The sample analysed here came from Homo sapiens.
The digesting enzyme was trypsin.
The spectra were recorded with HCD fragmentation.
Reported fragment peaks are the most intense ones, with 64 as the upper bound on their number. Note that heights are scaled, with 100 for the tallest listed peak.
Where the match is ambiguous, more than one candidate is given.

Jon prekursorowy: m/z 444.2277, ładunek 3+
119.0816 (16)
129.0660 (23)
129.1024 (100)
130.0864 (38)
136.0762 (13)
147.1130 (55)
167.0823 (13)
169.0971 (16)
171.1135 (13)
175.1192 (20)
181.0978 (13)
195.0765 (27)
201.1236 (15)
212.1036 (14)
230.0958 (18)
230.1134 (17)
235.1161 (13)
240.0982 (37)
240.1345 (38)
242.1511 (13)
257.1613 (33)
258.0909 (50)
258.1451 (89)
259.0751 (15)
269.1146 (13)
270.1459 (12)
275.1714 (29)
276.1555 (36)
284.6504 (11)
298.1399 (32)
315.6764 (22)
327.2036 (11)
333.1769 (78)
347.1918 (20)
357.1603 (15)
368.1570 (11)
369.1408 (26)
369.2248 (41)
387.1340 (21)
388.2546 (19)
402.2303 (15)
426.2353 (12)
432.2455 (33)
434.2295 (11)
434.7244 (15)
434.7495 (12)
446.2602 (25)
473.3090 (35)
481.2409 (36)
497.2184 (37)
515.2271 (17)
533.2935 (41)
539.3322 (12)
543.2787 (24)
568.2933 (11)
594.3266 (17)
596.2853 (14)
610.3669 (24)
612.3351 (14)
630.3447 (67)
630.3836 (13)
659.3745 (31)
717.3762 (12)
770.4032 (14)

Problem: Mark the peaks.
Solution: 147.1130 is y1 | 276.1555 is y2 | 333.1769 is y3 | 432.2455 is y4 | 533.2935 is y5 | 630.3447 is y6 | 315.6764 is y6++ | 717.3762 is y7 | 258.1451 is b2 | 515.2271 is b4 | 129.1024 is y1-H2O | 130.0864 is y1-NH3 | 612.3351 is y6-H2O | 240.1345 is b2-H2O | 169.0971 is b3-H2O++ | 497.2184 is b4-H2O | 596.2853 is b5-H2O | 327.2036 is a3 | 357.1603 is internal PC[Carbamidomethyl]V

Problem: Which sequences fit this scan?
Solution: EKPC[Carbamidomethyl]VSPTVGEK
Chance of being right: 99%

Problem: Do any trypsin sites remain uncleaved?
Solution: Zero.